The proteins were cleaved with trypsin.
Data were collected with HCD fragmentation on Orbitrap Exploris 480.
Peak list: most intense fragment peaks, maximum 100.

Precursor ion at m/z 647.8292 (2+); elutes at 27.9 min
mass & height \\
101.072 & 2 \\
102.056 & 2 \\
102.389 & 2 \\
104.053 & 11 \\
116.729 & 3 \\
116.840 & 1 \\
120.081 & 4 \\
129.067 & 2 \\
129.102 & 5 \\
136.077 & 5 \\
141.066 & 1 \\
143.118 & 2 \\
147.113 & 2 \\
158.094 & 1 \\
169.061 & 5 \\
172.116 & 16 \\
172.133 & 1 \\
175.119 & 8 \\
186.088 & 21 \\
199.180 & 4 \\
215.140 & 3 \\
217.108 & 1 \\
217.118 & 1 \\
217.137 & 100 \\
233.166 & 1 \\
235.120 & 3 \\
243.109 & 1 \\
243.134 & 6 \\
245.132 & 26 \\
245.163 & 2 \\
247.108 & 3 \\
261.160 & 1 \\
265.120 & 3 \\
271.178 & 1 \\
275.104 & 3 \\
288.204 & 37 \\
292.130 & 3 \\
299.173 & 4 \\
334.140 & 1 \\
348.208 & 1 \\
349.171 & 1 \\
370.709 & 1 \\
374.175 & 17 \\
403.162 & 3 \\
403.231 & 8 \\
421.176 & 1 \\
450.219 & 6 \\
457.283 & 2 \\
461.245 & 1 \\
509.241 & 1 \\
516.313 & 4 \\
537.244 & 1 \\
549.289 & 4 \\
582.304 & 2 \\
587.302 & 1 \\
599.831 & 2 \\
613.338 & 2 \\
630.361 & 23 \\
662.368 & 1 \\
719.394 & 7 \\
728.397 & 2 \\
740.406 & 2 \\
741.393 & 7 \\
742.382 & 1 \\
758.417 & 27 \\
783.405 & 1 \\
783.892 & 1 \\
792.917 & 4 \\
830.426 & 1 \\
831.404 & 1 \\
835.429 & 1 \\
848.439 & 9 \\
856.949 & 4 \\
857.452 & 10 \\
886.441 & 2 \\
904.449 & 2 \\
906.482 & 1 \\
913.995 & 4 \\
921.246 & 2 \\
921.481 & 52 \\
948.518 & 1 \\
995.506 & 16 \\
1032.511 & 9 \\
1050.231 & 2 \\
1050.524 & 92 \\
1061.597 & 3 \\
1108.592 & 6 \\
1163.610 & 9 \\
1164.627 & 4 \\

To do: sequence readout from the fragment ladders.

Charge 2+ and m/z 647.8292 put the neutral mass of the precursor at 1293.644 Da.

y series read C-terminus first; origin at water plus a proton (19.018):
y1 175.119: +156.101 = R
y2 288.204: +113.085 = L/I
y3 403.231: +115.027 = D
y4 516.313: +113.082 = L/I
y5 630.361: +114.048 = N
y6 758.417: +128.056 = Q
y7 921.481: +163.064 = Y
y8 1050.524: +129.043 = E
y9 1163.610: +113.086 = L/I
Remainder from the last y ion to MH+: 131.04 = M

b ladder from the N-terminus, baseline proton = 1.007:
b2 245.132: +244.125 = possibly F + P, or L/I + M (order not shown)
b3 374.175: +129.043 = E
b4 537.244: +163.069 = Y

We match the spectrum to MIEYQNLDIR, calculated mass 1293.639 Da. The ladders do not distinguish L from I.

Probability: 99%
Labelled peaks:
217.137	a2
1050.524	y8
921.481	y7
288.204	y2
758.417	y6
245.132	b2
630.361	y5
374.175	b3
104.053	immonium M
1032.511	y8-18
1163.610	y9
403.231	y3
175.119	y1
741.393	y6-17
243.134	int(IE)
136.077	immonium Y
516.313	y4
292.130	int(YQ)
215.140	int(IE-28)
403.162	int(EYQ-18)
101.072	immonium Q
904.449	y7-17
102.056	immonium E
740.406	y6-18
613.338	y5-17
582.304	y9(2+)
461.245	y7(2+)
158.094	y1-17
243.109	int(QN)
537.244	b4
509.241	a4
370.709	y6-18(2+)
421.176	int(EYQ)
271.178	y2-17
Likely co-fragmented peptide: GQIFEGIVTSDK (2+), giving y1 147.113, b2 186.088, b3 299.173, y3 349.171, y4 450.219, y5 549.289, y7 719.394, y8 848.439, y9 995.506, y10 1108.592